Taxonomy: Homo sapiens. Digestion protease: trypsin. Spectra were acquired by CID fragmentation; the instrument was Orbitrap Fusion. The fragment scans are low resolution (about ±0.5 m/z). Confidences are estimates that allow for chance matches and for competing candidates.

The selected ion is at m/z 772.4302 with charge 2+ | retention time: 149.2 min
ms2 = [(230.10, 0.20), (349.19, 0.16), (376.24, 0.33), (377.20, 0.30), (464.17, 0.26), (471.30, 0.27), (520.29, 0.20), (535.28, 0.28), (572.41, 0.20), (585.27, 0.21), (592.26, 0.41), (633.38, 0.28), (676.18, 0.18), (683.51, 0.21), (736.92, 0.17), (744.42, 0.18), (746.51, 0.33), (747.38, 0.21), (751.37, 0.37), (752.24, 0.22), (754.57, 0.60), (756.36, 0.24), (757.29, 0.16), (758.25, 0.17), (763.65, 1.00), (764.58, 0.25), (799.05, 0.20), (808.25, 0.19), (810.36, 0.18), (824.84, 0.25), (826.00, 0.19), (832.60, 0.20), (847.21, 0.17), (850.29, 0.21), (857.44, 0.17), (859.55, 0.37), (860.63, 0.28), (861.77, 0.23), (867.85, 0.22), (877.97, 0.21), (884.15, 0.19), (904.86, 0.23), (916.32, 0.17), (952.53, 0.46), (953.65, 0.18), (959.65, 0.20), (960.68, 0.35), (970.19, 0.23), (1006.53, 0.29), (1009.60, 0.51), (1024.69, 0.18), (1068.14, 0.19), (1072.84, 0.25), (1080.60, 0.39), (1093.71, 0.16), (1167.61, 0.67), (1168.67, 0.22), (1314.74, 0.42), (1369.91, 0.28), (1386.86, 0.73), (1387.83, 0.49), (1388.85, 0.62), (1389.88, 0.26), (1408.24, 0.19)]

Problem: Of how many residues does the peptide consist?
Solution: 12 residues long.

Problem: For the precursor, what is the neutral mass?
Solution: In daltons, 1542.846, from (m/z − 1.00728) × 2.

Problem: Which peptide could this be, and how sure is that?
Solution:
#1 [TMT6plex]-FSAGPGLFSYIR [almost certain]

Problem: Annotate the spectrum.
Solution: {"a1": 349.19, "b1": 377.20, "b2": 464.17, "y4-H2O": 520.29, "b3": 535.28, "b4": 592.26, "b6": 746.51, "b6+i": 747.38, "precursor-H2O²⁺": 763.65, "b7": 859.55, "y8": 952.53, "y8+i": 953.65, "b8": 1006.53, "y9": 1009.60, "y10": 1080.60, "b9": 1093.71, "y11": 1167.61, "y11+i": 1168.67}

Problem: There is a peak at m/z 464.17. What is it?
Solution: The ion observed at m/z 464.17 is b2. It represents the first 2 residues (FS), charge 1+.